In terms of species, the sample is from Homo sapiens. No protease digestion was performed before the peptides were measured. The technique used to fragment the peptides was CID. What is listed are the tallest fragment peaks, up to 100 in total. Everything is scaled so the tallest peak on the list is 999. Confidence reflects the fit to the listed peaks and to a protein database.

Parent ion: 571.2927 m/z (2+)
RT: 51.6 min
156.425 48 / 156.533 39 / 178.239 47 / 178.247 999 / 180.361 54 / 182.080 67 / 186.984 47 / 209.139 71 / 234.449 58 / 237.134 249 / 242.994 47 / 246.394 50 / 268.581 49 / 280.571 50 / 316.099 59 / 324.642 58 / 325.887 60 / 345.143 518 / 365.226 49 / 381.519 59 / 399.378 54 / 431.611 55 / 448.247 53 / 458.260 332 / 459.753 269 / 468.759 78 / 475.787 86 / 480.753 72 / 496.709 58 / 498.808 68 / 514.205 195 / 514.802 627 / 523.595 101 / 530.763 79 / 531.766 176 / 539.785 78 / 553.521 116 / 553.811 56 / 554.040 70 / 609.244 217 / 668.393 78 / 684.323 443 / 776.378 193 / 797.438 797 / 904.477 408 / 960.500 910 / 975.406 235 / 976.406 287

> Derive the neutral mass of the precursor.
The neutral mass is 1140.571 Da, from (m/z − 1.00728) × 2.

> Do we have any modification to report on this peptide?
Modifications to report: none.

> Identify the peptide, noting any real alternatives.
1) KTVEPLEYY (prob. 0.99)

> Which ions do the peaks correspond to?
y1: 182.080
y2: 345.143
y5: 684.323
b4: 458.260
b6: 668.393
b7: 797.438
b8: 960.500
b8²⁺: 480.753

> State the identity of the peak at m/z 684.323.
The peak at m/z 684.323 comes from y5, that is, the last 5 residues (PLEYY), charge 1+.

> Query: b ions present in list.
b4, b6, b7 and b8.

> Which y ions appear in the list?
y1, y2 and y5.